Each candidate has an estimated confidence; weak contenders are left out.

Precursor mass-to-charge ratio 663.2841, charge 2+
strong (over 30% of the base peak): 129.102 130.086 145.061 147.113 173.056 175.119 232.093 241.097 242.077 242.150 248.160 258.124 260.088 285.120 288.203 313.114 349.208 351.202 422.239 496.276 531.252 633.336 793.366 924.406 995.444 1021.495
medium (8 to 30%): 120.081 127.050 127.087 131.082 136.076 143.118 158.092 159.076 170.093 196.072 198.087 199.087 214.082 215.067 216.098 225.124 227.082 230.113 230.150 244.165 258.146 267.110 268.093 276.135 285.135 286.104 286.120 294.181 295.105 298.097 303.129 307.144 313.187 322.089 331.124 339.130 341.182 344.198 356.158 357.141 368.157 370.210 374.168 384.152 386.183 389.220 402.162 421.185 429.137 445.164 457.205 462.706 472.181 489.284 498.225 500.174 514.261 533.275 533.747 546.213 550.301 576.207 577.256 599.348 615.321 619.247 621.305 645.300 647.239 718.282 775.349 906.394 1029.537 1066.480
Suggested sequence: N[Deamidated]GSAAMC[Carbamidomethyl]HFTTK
Estimated probability: 99%
Chemical formula: C54H84N16O19S2
Error: -0.3 ppm
From protein: Receptor-type tyrosine-protein phosphatase C (PTPRC, P08575)
Location: 470-481
Peaks accounted for: 120.081 is immonium F | 129.102 is y1-H2O | 130.086 is y1-NH3 | 131.082 is int. SA-CO | 145.061 is a2 | 147.113 is y1 | 159.076 is int. SA | 173.056 is b2 | 198.087 is int. GSA-H2O | 216.098 is int. GSA | 230.113 is int. SAA | 230.150 is y2-H2O | 232.093 is a3 | 242.077 is b3-H2O | 248.160 is y2 | 260.088 is b3 | 285.135 is int. HF | 298.097 is int. C[Carbamidomethyl]H | 303.129 is a4 | 313.114 is b4-H2O | 331.124 is b4 | 349.208 is y3 | 374.168 is a5 | 384.152 is b5-H2O | 386.183 is int. HFT | 402.162 is b5 | 429.137 is int. MC[Carbamidomethyl]H | 445.164 is int. C[Carbamidomethyl]HF | 462.706 is y7^2 | 496.276 is y4 | 498.225 is y8^2 | 500.174 is int. AMC[Carbamidomethyl]H | 533.747 is y9^2 | 546.213 is int. C[Carbamidomethyl]HFT | 576.207 is int. MC[Carbamidomethyl]HF | 577.256 is y10^2 | 615.321 is y5-H2O | 633.336 is y5 | 775.349 is y6-H2O | 793.366 is y6 | 906.394 is y7-H2O | 924.406 is y7 | 995.444 is y8 | 1066.480 is y9

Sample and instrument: The biological source of the sample is Homo sapiens. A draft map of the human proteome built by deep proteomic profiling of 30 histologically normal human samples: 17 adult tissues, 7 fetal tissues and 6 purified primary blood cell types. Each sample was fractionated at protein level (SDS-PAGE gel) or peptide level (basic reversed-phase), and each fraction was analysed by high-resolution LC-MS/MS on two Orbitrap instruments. The sample: clinical group: histologically normal; time: adult; material: CD4+ T cells; extract: basic reversed-phase peptide fractionation; method: basic reversed-phase fractionation, LTQ Orbitrap Elite; fraction: 15. The peptides come from proteins digested with trypsin. Fragmented using HCD.